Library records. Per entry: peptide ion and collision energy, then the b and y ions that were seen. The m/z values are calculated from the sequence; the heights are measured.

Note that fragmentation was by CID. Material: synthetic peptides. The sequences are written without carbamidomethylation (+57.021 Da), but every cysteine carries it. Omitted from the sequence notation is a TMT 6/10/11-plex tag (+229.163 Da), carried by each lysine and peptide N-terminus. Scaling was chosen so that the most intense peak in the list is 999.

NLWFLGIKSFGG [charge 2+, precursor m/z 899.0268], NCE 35
<peaks>
344.2131,340 = b1
457.2972,489 = b2
577.8422,42 = y9++
643.3765,553 = b3
715.9498,872 = b8++
724.4191,531 = y5
727.4239,42 = y11++
759.4659,701 = b9++
790.4449,999 = b4
833.0001,701 = b10++
837.5032,298 = y6
861.5108,510 = b11++
903.5290,64 = b5
960.5505,319 = b6
1007.6087,638 = y8
1073.6345,234 = b7
1154.6771,765 = y9
1340.7565,617 = y10
1453.8405,128 = y11
</peaks>

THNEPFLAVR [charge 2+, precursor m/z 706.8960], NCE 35
<peaks>
274.1874,60 = y2
303.1921,190 = y5++
331.2179,400 = b1
345.2245,100 = y3
404.7112,260 = b5++
458.3085,100 = y4
468.2768,410 = b2
478.2454,859 = b6++
534.7874,839 = b7++
541.7907,340 = y9++
570.3060,779 = b8++
582.3197,709 = b3
605.3770,100 = y5
619.8402,80 = b9++
702.4297,240 = y6
711.3623,629 = b4
808.4151,40 = b5
831.4723,450 = y7
945.5153,869 = y8
955.4835,220 = b6
1068.5675,290 = b7
1082.5741,999 = y9
1139.6046,380 = b8
1238.6731,529 = b9
</peaks>

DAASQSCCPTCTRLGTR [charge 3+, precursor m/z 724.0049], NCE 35
<peaks>
333.1881,31 = y3
345.1971,114 = b1
416.2343,94 = b2
432.2294,21 = y7++
446.2722,83 = y4
482.7533,10 = y8++
487.2714,146 = b3
531.2797,73 = y9++
574.3034,114 = b4
602.3733,21 = y5
611.2950,94 = y10++
691.3103,83 = y11++
702.3620,999 = b5
703.4210,801 = y6
789.3940,104 = b6
798.8556,31 = y13++
842.3716,114 = y14++
863.4516,146 = y7
877.8902,114 = y15++
913.4088,448 = y16++
919.4133,31 = b14++
947.9240,62 = b15++
949.4247,94 = b7
998.4478,239 = b16++
1061.5520,31 = y9
1109.4553,83 = b8
1206.5081,10 = b9
</peaks>

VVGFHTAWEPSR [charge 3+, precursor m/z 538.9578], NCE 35
<peaks>
175.1190,70 = y1
329.2386,50 = b1
337.6665,20 = y5++
359.2037,699 = y3
385.2315,629 = b5++
423.7089,20 = y7++
428.3070,70 = b2
435.7554,979 = b6++
471.2740,509 = b7++
485.3285,130 = b3
488.2463,300 = y4
492.2383,100 = y8++
564.3136,90 = b8++
565.7725,10 = y9++
628.8349,529 = b9++
632.3969,749 = b4
643.8174,20 = y11++
674.3256,999 = y5
677.3613,30 = b10++
720.8773,190 = b11++
745.3628,519 = y6
769.4558,90 = b5
846.4105,470 = y7
941.5406,10 = b7
</peaks>

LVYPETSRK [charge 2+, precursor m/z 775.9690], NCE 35
<peaks>
343.2543,470 = b1
360.7319,10 = y4++
376.2757,360 = y1
442.3227,629 = b2
473.7796,80 = y6++
532.3768,40 = y2
555.3113,100 = y7++
588.3347,120 = b8++
604.8455,80 = y8++
605.3860,649 = b3
619.4089,70 = y3
702.4388,50 = b4
720.4565,310 = y4
831.4814,240 = b5
849.4991,50 = y5
932.5291,30 = b6
946.5519,999 = y6
1019.5611,30 = b7
1109.6152,729 = y7
1175.6622,230 = b8
1208.6836,539 = y8
</peaks>